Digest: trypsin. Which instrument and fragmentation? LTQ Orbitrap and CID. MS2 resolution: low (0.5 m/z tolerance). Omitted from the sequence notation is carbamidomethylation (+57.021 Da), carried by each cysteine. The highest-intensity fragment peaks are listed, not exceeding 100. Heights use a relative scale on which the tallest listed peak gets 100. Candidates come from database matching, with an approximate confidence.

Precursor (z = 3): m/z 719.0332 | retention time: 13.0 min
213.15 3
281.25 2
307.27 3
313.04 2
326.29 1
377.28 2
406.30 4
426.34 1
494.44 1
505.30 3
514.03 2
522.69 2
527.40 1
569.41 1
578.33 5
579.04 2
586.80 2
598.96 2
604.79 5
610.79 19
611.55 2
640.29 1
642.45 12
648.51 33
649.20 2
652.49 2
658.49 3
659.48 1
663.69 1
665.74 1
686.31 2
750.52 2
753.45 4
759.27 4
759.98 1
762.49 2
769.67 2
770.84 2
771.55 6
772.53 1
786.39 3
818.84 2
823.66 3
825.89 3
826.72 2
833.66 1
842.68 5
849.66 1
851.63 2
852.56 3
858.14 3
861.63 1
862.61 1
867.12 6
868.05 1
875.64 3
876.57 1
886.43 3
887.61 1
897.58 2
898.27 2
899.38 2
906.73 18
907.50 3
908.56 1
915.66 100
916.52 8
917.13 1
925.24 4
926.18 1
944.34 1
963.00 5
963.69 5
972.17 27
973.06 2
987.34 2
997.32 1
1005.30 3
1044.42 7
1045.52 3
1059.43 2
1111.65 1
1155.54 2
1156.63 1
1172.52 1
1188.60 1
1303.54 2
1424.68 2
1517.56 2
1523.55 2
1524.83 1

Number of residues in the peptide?
19 residues in total.

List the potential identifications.
VLLPSKDVMQGTDEHVVCK
Certainty: almost certain
Other possibilities: none

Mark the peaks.
213.15,b2
307.27,y2
406.30,y3
505.30,y4
610.79,y16+++
642.45,y5
648.51,y17+++
771.55,y6
772.53,y6 M+1
823.66,y14++
852.56,b8
875.64,b16++
886.43,y7
887.61,y7 M+1
906.73,y16-H2O++
915.66,y16++
925.24,b17++
972.17,y17++
987.34,y8
1005.30,b18++
1044.42,y9
1045.52,y9 M+1
1303.54,y11

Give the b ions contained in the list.
b2, b8, b16, b17 and b18.